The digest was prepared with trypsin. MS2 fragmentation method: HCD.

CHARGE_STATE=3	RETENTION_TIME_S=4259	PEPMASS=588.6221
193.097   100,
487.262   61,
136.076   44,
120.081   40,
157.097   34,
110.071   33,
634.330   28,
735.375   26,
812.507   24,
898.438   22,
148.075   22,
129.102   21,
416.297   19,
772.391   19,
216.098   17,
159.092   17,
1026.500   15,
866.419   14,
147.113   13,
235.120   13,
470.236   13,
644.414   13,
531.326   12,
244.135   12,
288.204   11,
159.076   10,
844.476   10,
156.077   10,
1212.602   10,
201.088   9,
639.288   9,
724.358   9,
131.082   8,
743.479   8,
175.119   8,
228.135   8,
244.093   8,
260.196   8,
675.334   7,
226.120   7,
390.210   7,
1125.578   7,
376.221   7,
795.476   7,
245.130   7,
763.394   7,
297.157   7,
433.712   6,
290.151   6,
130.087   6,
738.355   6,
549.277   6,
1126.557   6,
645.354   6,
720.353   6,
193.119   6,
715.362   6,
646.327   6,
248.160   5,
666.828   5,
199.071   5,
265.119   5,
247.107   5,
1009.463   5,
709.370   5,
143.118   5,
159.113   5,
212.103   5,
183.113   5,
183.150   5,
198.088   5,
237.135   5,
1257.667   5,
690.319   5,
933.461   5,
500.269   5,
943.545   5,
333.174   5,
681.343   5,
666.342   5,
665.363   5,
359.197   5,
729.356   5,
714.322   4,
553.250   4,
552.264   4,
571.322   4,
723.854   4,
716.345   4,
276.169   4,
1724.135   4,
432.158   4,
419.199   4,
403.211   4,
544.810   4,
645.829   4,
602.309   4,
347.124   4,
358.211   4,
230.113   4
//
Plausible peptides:
1) (cam)-YPPHSVQYTFPNTR, probability 0.85
Modified residues: carbamidomethylation on the N-terminus | Formula: C81H114N22O23 | Mass error: +1.0 ppm | Matched intensity: 55% | Bonds covered: 13 of 13 | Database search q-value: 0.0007 | Precursor neutral mass: 1762.844 Da
Interpreted peaks: 110.071 (H immonium); 120.081 (F immonium); 136.076 (Y immonium); 175.119 (y1+); 193.097 (a1+); 198.088 (int(NT-H2O)); 212.103 (int(PN)); 216.098 (int(NT)); 228.135 (int(VQ)); 235.120 (int(PH)); 244.135 (y4++); 245.130 (int(FP)); 247.107 (int(YT-H2O)); 265.119 (int(YT)); 276.169 (y2+); 290.151 (a2+); 390.210 (y3+); 433.712 (b7++); 470.236 (y4-NH3+); 487.262 (y4+); 549.277 (int(PHSVQ)); 552.264 (b4+); 634.330 (y5+); 639.288 (b5+); 646.327 (int(PPHSVQ)); 666.828 (y11-NH3++); 675.334 (y11++); 720.353 (b6-H2O+); 723.854 (y12++); 735.375 (y6+); 738.355 (b6+); 772.391 (y13++); 866.419 (b7+); 898.438 (y7+); 1009.463 (y8-NH3+); 1026.500 (y8+); 1125.578 (y9+); 1212.602 (y10+)